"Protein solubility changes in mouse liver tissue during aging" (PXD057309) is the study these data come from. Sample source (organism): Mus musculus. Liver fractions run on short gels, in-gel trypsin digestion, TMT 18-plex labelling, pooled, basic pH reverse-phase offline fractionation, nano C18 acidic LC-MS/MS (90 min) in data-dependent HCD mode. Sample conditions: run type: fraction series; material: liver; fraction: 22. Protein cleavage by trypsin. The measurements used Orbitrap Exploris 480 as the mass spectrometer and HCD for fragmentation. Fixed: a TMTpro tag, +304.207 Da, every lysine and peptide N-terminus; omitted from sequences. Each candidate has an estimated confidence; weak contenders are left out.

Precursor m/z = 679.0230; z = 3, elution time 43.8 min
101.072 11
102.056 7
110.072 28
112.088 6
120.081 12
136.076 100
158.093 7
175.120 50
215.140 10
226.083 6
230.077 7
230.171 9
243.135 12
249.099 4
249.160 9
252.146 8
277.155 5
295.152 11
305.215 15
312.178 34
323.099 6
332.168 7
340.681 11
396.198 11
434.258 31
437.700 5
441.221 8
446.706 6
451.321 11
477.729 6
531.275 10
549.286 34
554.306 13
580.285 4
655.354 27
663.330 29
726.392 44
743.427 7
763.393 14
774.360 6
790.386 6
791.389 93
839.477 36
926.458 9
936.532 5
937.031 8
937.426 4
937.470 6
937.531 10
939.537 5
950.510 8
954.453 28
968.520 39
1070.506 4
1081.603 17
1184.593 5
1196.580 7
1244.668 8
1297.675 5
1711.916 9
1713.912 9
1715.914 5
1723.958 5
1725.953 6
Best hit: EDNQYLELATLEHR (confidence 0.99)
Chemical formula: C82[13C]7H140N22[15N]2O30
Calculated mass: 2034.0343 Da
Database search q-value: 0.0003
Protein match: Mitochondrial potassium channel (Ccdc51, Q3URS9)
Position in protein: 140-153
Observed mass: 2034.047 Da
Identified fragments: y(1) +R = 175.120; y(2) +H = 312.178; y(3) +E = 441.221; y(4) +L = 554.306; y(5) +T = 655.354; y(6) +A = 726.392; y(7) +L = 839.477; y(8) +E = 968.520; y(9) +L = 1081.603; y(10) +Y = 1244.668; b(1) +E = 434.258; b(2) +D = 549.286; b(3) +N = 663.330; b(4) +Q = 791.389; b(5) +Y = 954.453; b(7) +LE = 1196.580; y(1)-NH3 = 158.093; y(2)-NH3 = 295.152; y(8)-H2O = 950.510; b(2)-H2O = 531.275; b(4)-NH3 = 774.360; b(5)-NH3 = 937.426; a(4) = 763.393; a(5) = 926.458; int. TL = 215.140; int. DN = 230.077; int. LE = 243.135; int. YL-CO = 249.160; int. YL = 277.155; immonium Q = 101.072; immonium E = 102.056; immonium H = 110.072; immonium R-NH3 = 112.088; immonium Y = 136.076; cleaved tag = 305.215